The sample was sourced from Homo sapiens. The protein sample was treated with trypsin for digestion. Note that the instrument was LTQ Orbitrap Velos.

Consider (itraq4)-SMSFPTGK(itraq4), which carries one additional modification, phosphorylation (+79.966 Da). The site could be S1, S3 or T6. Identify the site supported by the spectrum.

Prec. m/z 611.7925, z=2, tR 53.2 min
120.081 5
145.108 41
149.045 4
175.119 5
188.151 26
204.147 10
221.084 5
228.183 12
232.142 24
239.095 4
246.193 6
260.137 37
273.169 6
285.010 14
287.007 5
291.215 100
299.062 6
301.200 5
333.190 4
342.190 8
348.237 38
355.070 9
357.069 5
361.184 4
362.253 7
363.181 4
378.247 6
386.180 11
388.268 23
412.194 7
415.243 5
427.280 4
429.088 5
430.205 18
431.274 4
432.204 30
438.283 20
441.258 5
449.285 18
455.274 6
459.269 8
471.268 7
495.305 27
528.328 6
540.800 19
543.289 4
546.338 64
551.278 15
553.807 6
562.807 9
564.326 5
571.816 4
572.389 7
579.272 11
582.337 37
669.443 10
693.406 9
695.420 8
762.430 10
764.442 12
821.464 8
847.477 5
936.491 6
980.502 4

A fit to b1 at 232.142 and b2 at 363.181 is obtained with S3 and not with S1. ion(s): y3 at 449.285, y4 at 546.338 and y5 at 693.406 | fits: S3 | does not fit: T6. S3 is the site: (itraq4)-SMS(ph)FPTGK(itraq4).

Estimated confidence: confident, 99%
Ions assigned: 120.08 -> imm F | 145.11 -> cleaved tag | 204.15 -> a1 | 232.14 -> b1 | 291.22 -> y1 | 348.24 -> y2 | 363.18 -> b2 | 431.27 -> y3-H2O | 432.20 -> b3-H3PO4 | 449.29 -> y3 | 528.33 -> y4-H2O | 546.34 -> y4 | 562.81 -> p-H3PO4++ | 579.27 -> b4-H3PO4 | 693.41 -> y5 | 762.43 -> y6-H3PO4